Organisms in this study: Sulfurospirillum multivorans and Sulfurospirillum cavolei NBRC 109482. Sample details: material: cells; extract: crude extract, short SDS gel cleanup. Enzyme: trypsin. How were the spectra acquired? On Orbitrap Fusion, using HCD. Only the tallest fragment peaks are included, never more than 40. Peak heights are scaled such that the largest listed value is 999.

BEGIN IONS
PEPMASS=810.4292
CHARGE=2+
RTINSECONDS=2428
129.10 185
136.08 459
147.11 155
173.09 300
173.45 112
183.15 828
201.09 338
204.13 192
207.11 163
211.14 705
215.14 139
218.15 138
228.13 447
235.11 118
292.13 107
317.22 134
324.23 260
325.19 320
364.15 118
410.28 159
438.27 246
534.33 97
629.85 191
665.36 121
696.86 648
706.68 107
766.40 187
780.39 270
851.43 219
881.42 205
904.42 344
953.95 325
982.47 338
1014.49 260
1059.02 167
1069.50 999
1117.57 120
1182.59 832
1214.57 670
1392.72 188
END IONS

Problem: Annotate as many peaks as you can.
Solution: 147.11 -> y1 | 218.15 -> y2 | 317.22 -> y3 | 766.40 -> y8 | 881.42 -> y9 | 982.47 -> y10 | 1069.50 -> y11 | 1182.59 -> y12 | 1392.72 -> y14 | 696.86 -> y14²⁺ | 228.13 -> b2 | 325.19 -> b3 | 438.27 -> b4 | 129.10 -> y1-H2O | 534.33 -> b5-NH3 | 410.28 -> a4 | 183.15 -> internal PI-CO | 211.14 -> internal PI | 324.23 -> internal PIL

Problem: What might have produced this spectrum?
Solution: LNPILSTDSSSSTVAK (prob. 0.99)

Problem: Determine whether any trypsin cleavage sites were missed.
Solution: No, none.

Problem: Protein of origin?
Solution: Peptide uptake transporter (PepT) family, periplasmic peptide-binding protein (SMUL_2634, A0AA86E0L2, Sulfurospirillum multivorans), residues 31 to 46.